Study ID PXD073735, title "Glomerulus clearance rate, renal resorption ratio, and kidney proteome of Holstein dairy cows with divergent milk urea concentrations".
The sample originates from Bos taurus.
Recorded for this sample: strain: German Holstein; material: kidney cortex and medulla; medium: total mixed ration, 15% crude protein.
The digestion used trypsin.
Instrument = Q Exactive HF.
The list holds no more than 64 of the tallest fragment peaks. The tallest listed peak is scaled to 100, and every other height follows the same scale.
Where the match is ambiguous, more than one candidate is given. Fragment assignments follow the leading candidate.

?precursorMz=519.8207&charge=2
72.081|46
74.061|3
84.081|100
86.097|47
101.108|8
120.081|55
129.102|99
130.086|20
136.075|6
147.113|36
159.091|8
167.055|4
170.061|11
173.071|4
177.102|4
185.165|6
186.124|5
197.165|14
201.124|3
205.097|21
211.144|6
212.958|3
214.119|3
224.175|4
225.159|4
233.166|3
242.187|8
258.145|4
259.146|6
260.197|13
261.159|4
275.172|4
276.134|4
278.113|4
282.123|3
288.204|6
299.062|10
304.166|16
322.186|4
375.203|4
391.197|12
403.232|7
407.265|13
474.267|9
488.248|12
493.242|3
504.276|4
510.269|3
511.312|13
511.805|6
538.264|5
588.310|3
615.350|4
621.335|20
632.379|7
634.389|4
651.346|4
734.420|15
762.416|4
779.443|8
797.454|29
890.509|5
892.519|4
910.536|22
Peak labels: 84.081: imm. K-NH3, 86.097: imm. L/I, 101.108: a1, 120.081: imm. F, 129.102: y1-H2O, 130.086: y1-NH3, 136.075: imm. Y, 147.113: y1, 224.175: b2-H2O, 225.159: b2-NH3, 242.187: b2, 260.197: y2, 375.203: int(NLF), 391.197: int(LYN), 407.265: y3, 511.312: prec-NH3^2, 538.264: int(YNLF), 615.350: b5-NH3, 632.379: b5, 634.389: y5, 762.416: b6-NH3, 779.443: b6, 797.454: y6, 892.519: b7, 910.536: y7
Top hit: KLYNLFLK (confidence 0.99)
Mods: none
Mass error: -0.5 ppm
Bonds covered: 6 of 7
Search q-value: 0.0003
Observed mass: 1037.627 Da
Order not shown by the fragments: N4-L5